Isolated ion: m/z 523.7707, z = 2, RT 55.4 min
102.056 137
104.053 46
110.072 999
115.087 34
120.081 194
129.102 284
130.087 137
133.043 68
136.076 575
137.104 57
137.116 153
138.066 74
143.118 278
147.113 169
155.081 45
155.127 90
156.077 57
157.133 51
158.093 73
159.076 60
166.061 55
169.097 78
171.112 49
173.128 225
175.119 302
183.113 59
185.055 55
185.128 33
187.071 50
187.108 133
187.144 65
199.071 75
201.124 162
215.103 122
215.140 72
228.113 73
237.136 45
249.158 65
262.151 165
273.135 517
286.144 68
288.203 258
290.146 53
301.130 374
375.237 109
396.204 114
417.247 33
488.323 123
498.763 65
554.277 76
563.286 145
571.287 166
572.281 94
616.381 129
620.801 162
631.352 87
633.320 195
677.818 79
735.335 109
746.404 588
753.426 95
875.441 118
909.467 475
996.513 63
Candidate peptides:
1. HYLEESLR | moderate
2. HYLSEELR | very weak
Fragment annotation for the leading candidate:
102.06 → E immonium
110.07 → H immonium
136.08 → Y immonium
158.09 → y1-NH3
173.13 → internal SL-CO
175.12 → y1
183.11 → internal SL-H2O
201.12 → internal SL
273.14 → a2
288.20 → y2
301.13 → b2
375.24 → y3
396.20 → b3-H2O
633.32 → y5
746.40 → y6
909.47 → y7

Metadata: The biological material was derived from Homo sapiens. The sample: material: formalin-fixed paraffin-embedded tumor tissue; clinical group: diffuse large B-cell lymphoma; mixed: patient tumor and super-SILAC cell line standard; extract: tryptic peptides, strong anion exchange fractionation. These are HCD spectra.